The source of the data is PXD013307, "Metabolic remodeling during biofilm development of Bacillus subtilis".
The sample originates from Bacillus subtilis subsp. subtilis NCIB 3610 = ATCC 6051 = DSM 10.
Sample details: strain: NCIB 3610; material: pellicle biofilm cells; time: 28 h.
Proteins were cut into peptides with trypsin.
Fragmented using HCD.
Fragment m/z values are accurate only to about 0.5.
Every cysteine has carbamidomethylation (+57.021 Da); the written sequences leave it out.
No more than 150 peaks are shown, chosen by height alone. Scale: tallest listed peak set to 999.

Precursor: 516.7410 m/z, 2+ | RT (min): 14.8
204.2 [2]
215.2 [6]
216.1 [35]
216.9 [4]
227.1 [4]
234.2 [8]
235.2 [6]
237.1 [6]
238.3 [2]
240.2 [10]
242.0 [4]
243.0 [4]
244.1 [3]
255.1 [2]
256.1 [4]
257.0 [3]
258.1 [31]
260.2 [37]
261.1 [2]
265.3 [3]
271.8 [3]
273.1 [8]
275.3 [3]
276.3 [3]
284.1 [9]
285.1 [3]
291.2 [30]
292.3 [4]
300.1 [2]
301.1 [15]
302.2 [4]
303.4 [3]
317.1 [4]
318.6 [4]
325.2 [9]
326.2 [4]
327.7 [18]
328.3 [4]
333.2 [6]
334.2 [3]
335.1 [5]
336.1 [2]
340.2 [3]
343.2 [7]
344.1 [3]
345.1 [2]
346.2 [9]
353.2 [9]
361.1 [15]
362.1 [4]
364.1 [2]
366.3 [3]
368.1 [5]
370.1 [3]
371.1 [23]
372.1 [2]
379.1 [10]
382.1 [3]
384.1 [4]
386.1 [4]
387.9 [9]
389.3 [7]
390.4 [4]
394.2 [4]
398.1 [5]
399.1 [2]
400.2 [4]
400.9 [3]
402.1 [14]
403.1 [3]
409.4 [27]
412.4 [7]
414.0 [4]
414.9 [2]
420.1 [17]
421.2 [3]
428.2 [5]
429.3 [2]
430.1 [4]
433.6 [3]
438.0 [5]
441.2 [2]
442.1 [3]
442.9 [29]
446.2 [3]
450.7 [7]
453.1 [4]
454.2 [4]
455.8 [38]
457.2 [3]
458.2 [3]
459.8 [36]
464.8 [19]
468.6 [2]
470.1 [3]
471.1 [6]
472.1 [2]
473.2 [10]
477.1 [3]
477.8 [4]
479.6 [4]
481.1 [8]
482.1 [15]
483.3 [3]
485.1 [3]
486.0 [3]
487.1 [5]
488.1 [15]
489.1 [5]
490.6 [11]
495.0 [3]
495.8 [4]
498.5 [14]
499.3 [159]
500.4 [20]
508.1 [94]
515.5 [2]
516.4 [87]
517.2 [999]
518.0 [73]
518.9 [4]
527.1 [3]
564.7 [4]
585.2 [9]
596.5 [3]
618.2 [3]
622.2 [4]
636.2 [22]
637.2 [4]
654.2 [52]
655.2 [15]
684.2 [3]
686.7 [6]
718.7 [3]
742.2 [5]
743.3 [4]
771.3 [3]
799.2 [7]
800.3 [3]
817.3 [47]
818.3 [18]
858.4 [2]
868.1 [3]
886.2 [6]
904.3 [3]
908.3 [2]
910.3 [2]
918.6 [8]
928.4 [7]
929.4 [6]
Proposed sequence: NTYHPEGSK, 0.99
Modified residues: none
Monoisotopic mass: 1031.4672 Da
Precursor mass error: +0.2 ppm
Explained intensity: 26%
Backbone bonds with an ion: 7 of 8
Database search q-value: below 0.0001
Protein match: Uncharacterized protein YjcH (yjcH, O31630)
Position in protein: 86-94
Organism: Bacillus subtilis
Stretches of unproven order: H4-P5
Annotation: 234.2: y2, 291.2: y3, 420.1: y4, 654.2: y6, 327.7: y6²⁺, 817.3: y7, 409.4: y7²⁺, 459.8: y8²⁺, 216.1: b2, 379.1: b3, 742.2: b6, 886.2: b8, 402.1: y4-H2O, 636.2: y6-H2O, 361.1: b3-H2O, 488.1: a4, 499.3: y5-H2O or b4-NH3, 508.1: parent-H2O²⁺, 362.1: b3-H2O iso1, 403.1: y4-H2O iso1, 421.2: y4 iso1, 637.2: y6-H2O iso1, 655.2: y6 iso1, 818.3: y7 iso1